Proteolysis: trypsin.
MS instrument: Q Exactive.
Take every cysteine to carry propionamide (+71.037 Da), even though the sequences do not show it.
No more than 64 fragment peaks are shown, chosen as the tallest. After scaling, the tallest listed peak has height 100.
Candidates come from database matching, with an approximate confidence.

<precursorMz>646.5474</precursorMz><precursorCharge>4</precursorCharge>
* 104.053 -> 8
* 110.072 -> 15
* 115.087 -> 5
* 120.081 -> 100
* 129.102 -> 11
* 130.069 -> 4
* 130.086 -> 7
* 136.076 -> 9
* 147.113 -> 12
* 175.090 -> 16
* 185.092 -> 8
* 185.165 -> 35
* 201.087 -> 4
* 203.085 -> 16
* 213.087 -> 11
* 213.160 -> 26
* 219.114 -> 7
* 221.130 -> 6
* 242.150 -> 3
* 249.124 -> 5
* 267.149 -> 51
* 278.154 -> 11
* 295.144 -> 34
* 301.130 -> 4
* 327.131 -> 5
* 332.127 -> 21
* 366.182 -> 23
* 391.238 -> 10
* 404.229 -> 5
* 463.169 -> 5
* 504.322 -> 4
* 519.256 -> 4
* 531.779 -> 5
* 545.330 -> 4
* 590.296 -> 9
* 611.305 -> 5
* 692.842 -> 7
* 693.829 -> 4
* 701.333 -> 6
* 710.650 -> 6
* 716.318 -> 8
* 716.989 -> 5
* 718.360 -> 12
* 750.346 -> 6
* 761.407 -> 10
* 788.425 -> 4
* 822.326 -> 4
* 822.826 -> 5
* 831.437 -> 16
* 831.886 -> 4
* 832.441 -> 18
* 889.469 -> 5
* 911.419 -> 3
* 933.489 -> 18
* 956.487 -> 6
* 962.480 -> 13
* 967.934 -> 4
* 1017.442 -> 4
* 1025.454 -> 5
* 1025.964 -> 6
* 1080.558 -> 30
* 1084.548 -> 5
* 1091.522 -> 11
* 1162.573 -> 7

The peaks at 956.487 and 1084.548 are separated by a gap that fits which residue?
Gap 128.061: glutamine (Q), residue mass 128.059.

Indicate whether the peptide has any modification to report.
Modifications to report: none.

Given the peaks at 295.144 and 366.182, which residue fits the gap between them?
The separation is 71.038, consistent with alanine (A) at residue mass 71.037.

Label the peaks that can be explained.
147.113 y1 +K
278.154 y2 +M
391.238 y3 +L
504.322 y4 +I
956.487 y8
1084.548 y9 +Q
611.305 y10^2+ +H
692.842 y11^2+ +Y
750.346 y12^2+ +D
831.886 y13^2+ +Y
967.934 y16^2+ +NGT
1025.454 y17^2+ +D
716.318 y18^3+ +P
295.144 b2 +FF
366.182 b3 +A
129.102 y1-18
130.086 y1-17
267.149 a2
185.092 internal-PD-28
213.087 internal-PD
219.114 internal-FA
301.130 internal-YH
327.131 internal-PDN
104.053 imm(M)
110.072 imm(H)
120.081 imm(F)
136.076 imm(Y)
1025.964 y17^2+ M+1

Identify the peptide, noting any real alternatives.
FFAAPDNGTYDYHQEDAHILMK
Assignment confidence: firm, 99%
Not ruled out: -
Apparently also in the isolation window: IVFTATDADVIK, charge 2, m/z 646.86; its peaks: b2 213.160, y5 545.330, y7 761.407, y8 832.441, y9 933.489, y10 1080.558